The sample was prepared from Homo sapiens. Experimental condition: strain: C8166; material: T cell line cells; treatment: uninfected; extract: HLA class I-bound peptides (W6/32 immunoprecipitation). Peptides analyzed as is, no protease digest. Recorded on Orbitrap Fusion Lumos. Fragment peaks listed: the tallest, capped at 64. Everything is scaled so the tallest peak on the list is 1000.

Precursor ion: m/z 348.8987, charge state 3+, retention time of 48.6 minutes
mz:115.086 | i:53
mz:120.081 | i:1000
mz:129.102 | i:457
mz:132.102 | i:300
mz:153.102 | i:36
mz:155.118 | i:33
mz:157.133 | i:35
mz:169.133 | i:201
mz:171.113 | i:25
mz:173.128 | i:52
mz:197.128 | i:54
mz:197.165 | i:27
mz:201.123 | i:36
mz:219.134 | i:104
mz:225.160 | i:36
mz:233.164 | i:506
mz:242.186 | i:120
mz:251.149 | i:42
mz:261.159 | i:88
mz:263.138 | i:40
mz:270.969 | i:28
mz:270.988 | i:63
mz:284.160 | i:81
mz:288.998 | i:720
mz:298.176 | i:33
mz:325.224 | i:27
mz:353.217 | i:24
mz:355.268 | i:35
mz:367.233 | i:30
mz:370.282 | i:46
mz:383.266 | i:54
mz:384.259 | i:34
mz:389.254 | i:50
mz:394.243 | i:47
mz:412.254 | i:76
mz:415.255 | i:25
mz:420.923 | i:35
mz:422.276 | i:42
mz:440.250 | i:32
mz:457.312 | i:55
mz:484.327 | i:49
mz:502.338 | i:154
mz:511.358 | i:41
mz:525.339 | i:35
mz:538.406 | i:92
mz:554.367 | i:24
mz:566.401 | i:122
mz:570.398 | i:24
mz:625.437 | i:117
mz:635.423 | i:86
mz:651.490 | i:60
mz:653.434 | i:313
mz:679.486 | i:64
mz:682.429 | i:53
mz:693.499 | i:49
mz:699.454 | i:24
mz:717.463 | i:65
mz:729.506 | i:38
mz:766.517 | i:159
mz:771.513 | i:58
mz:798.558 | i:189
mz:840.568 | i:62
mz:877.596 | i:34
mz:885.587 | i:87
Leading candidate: FLKIKPVSL
Match probability: 99%
Mods: none | Formula: C52H89N11O11 | Intensity explained: 41% | Cleavages seen: 6 of 8 | Organism: Homo sapiens | Neutral mass: 1043.674 Da
Marked peaks: 120.081 (imm F), 132.102 (y1), 201.123 (y2-H2O), 219.134 (y2), 233.164 (a2), 261.159 (b2), 284.160 (internal PVS), 325.224 (internal KPV), 355.268 (internal LKI), 370.282 (internal KIK), 389.254 (b3), 412.254 (internal KPVS), 415.255 (y4), 484.327 (b4-H2O), 502.338 (b4), 525.339 (y5-H2O), 766.517 (y7-H2O)